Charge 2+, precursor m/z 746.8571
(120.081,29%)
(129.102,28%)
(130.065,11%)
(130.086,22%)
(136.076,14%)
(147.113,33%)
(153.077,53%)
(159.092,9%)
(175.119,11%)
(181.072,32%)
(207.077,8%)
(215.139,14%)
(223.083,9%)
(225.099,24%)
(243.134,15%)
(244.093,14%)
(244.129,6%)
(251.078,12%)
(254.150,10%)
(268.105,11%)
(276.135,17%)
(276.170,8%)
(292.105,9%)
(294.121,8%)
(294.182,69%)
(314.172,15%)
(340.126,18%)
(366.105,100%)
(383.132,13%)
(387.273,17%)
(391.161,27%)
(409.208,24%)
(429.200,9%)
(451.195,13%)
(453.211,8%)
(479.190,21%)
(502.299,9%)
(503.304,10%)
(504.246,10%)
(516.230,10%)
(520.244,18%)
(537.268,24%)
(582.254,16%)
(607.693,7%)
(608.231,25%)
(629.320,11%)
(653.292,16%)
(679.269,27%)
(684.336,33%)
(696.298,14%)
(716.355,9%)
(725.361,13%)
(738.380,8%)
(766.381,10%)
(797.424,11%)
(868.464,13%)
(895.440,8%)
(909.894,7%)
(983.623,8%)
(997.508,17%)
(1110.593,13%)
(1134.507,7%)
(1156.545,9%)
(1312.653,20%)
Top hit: (+43.01)-HSDLEALFQDFK
Probability correct: 0.99
Mods: carbamylation on the N-terminus; Chemical formula: C67H97N17O22; Calculated mass: 1491.6994 Da; Precursor mass error: +0.2 ppm; Matched intensity: 54%; Protein: Bridge-like lipid transfer protein family member 3B (BLTP3B, A0JNW5); Location: 620-631; Neutral mass: 1491.700 Da; Residues whose order the peaks leave open: none
Explained peaks:
ion	m/z
imm. F	120.081
y1-H2O	129.102
y1-NH3	130.086
y1	147.113
a1	153.077
b1	181.072
int LE-CO	215.139
int LE	243.134
int QD	244.093
b2	268.105
int FQ	276.135
y2-H2O	276.170
y2	294.182
int LEA	314.172
b3	383.132
int FQD	391.161
y3	409.208
int DLEA	429.200
int LFQD	504.246
y4-NH3	520.244
y4	537.268
y5	684.336
b6	696.298
y6	797.424
y7	868.464
y8	997.508
y9	1110.593
y11	1312.653

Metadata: organism=Homo sapiens. The sample: clinical group: histologically normal; time: adult; material: monocytes; extract: basic reversed-phase peptide fractionation; method: basic reversed-phase fractionation, LTQ Orbitrap Elite; fraction: 27. The peptides result from digestion with trypsin. The data were collected using HCD fragmentation.